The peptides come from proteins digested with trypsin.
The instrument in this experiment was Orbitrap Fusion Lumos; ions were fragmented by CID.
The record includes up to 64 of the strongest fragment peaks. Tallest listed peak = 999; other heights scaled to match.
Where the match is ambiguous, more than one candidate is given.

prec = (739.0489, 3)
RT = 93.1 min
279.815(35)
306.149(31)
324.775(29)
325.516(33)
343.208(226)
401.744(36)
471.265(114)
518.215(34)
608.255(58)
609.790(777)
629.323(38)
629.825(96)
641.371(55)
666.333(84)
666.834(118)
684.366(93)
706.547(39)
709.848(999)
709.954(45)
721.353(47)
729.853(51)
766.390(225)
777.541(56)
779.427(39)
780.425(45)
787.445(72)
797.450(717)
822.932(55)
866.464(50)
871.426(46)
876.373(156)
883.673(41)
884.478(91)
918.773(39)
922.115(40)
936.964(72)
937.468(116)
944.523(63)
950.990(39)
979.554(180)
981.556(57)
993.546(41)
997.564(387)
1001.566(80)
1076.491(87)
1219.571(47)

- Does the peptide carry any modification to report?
  Yes. Present: oxidation on M11 and oxidation on M13.

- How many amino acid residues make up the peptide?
  Residues: 19.

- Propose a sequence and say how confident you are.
  SQVQQLISLPM[Oxidation]WM[Oxidation]GLQPAR - 0.98

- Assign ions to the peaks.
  {"y3": 343.208, "y4": 471.265, "y10^2+": 609.790, "y6": 641.371, "y11^2+": 666.333, "y11^2+ M+1": 666.834, "b6": 684.366, "y12^2+": 709.848, "y13^2+": 766.390, "b7-17": 780.425, "b7": 797.450, "y14^2+": 822.932, "b8-18": 866.464, "b8": 884.478, "y16^2+": 950.990, "b9-18": 979.554, "b9": 997.564}

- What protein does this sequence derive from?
  RNA helicase aquarius (Aqr, Q8CFQ3), residues 164 to 182.

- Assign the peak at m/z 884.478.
  m/z 884.478 is labelled b8, which refers to the first 8 residues (SQVQQLIS), charge 1+.

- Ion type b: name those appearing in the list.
  b6, b7, b8 and b9.